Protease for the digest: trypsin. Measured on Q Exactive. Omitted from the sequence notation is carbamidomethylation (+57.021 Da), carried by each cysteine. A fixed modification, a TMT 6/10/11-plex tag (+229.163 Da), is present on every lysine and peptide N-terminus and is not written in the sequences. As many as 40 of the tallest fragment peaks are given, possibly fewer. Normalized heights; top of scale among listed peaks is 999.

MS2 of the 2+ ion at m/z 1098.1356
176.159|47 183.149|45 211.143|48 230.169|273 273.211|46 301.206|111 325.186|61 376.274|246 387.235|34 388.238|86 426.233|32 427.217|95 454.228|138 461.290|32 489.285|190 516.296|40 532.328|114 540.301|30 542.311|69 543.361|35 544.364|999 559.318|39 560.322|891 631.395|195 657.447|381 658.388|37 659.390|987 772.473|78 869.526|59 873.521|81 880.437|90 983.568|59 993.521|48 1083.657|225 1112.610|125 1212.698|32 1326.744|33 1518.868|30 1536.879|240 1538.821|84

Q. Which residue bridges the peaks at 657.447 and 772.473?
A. The distance between the peaks is 115.026, which fits the residue mass of aspartate (D), 115.027.

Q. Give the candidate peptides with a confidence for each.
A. ASTAVPLNEPLTDIPAK (99%)

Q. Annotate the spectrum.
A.
376.274  y1
544.364  y3
657.447  y4
772.473  y5
873.521  y6
1083.657  y8
1212.698  y9
1326.744  y10
1536.879  y12
301.206  b1
388.238  b2
489.285  b3
560.322  b4
659.390  b5
869.526  b7
983.568  b8
1112.610  b9
1538.821  b13
1518.868  y12-H2O
542.311  b4-H2O
273.211  a1
461.290  a3
532.328  a4
631.395  a5
183.149  int(PL-CO)
211.143  int(PL)
325.186  int(PLN)
427.217  int(PLTD)
454.228  int(PLNE)
540.301  int(PLTDI)
230.169  tag ion

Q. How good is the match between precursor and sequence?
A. The theoretical value, m/z 1098.1380, yields a relative error of -2.2 ppm.

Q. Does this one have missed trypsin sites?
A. None were missed.

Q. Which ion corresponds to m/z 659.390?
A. The signal at m/z 659.390 corresponds to b5, namely the first 5 residues (ASTAV), charge 1+.

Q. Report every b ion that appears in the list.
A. b1, b2, b3, b4, b5, b7, b8, b9 and b13.